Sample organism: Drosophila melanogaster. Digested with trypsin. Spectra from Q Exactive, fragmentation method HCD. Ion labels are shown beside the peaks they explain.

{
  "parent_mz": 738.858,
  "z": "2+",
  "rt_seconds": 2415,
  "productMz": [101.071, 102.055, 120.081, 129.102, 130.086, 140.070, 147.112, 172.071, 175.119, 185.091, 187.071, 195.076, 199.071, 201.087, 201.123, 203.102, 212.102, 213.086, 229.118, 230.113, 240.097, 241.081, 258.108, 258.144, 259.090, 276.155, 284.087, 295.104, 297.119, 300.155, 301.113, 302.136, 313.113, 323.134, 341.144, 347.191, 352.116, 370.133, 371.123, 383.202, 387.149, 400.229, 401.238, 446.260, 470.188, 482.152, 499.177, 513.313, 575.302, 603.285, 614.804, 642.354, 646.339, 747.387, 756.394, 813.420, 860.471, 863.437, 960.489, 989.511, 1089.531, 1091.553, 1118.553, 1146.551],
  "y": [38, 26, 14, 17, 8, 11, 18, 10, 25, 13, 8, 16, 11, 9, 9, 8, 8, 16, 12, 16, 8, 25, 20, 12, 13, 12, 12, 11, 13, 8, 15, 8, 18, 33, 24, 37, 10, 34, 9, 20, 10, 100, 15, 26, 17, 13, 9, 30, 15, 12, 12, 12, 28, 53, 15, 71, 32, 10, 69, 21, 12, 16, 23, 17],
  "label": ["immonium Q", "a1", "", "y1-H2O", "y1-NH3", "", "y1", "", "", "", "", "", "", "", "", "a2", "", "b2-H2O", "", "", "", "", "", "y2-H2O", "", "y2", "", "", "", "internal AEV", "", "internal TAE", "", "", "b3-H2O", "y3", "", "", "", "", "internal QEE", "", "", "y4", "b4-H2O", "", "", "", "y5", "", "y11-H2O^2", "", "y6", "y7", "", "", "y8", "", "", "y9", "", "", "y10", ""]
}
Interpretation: ETQEELTAEVAEK (confidence 0.95)
Share of listed intensity explained: 37%; Backbone bonds with an ion: 10 of 12; Protein match: Putative RNA-binding protein Alsin2 (Alsin2, Q9VVI1); Location: 115-127